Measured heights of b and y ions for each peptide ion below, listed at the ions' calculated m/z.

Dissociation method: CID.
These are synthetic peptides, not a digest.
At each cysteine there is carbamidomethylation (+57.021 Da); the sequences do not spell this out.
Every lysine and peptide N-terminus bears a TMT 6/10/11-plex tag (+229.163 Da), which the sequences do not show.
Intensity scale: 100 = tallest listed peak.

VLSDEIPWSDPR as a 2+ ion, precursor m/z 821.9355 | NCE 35
272.1717[100](y2)  1371.6993[56](b10)  886.5083[39](b6)  644.3817[29](b4)  773.4243[23](b5)  757.3628[21](y6)  999.4894[9](y8)  442.3227[7](b2)
529.3547[7](b3)  329.2386[6](b1)  870.4468[5](y7)  1114.5164[3](y9)  557.7618[2](y9 2+)  657.8199[2](y11 2+)  660.3100[2](y5)  1201.5483[2](y10)
1314.6324[2](y11)  474.2307[1](y4)  1169.6404[1](b8)  1256.6724[1](b9)

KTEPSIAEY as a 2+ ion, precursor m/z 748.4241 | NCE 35
657.8871[100](b8 2+)  593.3658[39](b7 2+)  557.8472[25](b6 2+)  501.3052[17](b5 2+)  817.5184[15](b3)  679.3297[7](y6)  1114.6873[5](b6)  1185.7244[4](b7)
587.4281[3](b1)  1001.6031[3](b5)  457.7892[2](b4 2+)  688.4758[1](b2)

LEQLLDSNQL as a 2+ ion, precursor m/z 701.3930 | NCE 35
826.5236[100](b5)  600.3555[78](b3)  941.5505[47](b6)  576.2624[31](y5)  713.4395[28](b4)  1028.5825[22](b7)  472.2969[16](b2)  1142.6255[16](b8)
343.2543[12](b1)  461.2354[9](y4)  689.3464[9](y6)  260.1605[6](y2)  374.2034[6](y3)  802.4305[6](y7)  930.4891[3](y8)  1059.5317[3](y9)